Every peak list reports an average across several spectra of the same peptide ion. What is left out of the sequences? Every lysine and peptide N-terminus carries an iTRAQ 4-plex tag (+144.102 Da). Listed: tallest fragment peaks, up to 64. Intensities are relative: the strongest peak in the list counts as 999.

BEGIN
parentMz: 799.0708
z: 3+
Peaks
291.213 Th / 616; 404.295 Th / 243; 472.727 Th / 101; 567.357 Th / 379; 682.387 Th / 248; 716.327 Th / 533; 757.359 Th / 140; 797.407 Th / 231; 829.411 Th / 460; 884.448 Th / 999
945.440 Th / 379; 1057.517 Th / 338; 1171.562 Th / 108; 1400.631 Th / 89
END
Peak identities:
291.213  y1
404.295  y2
567.357  y3
682.387  y4
716.327  b5
829.411  b6
1057.517  b8
1171.562  b9
Top candidate: LNDDNIDLNNNISNDYIK
Confidence: strong, 90%
Molecular formula: C96[13C]6H163N27[15N]2O37 | Calculated monoisotopic mass: 2394.1907 Da | Share of listed intensity explained: 60% | Backbone bonds with an ion: 8 of 17 | Residues whose order the peaks leave open: L1-N5, D7-L8, N10-N14

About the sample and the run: This one is from Plasmodium falciparum. Tandem mass spectra were obtained by HCD.